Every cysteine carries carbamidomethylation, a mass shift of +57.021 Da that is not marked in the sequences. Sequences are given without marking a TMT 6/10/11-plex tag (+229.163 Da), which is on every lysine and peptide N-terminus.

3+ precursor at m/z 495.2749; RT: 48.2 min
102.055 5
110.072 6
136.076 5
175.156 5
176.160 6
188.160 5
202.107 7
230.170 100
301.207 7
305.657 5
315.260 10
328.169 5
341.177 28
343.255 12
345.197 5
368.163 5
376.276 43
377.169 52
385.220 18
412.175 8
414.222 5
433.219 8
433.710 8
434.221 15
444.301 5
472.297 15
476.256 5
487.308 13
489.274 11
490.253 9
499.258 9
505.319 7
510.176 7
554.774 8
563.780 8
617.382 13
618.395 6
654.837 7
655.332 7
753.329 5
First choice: IEQDLLEK + a calcium ion in place of two protons (+37.947 Da) (site open)
How sure: high, 90%
Source protein: Nexilin (Nexn, Q7TPW1); Species: Mus musculus
Peak labels:
imm(E): 102.055
tag ion: 230.170
a1: 315.260
b1: 343.255
y1: 376.276
y5-NH3^2+: 434.221
a2: 444.301
b2: 472.297
y2-H2O: 487.308
precursor-H2O^3+: 489.274
y2: 505.319
b4: 753.329

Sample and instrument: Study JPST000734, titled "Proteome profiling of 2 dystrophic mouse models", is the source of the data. Species sampled: Mus musculus. Conditions of this sample: strain: C57BL/6 background; material: tibialis anterior muscle; health: mixed: healthy and Duchenne muscular dystrophy models; multiplexed genotypes: wild type, mdx, mdx52 (3 mice each); fraction: IEF fraction 28. The sample was digested using trypsin. Acquisition details: instrument Q Exactive, fragmentation HCD.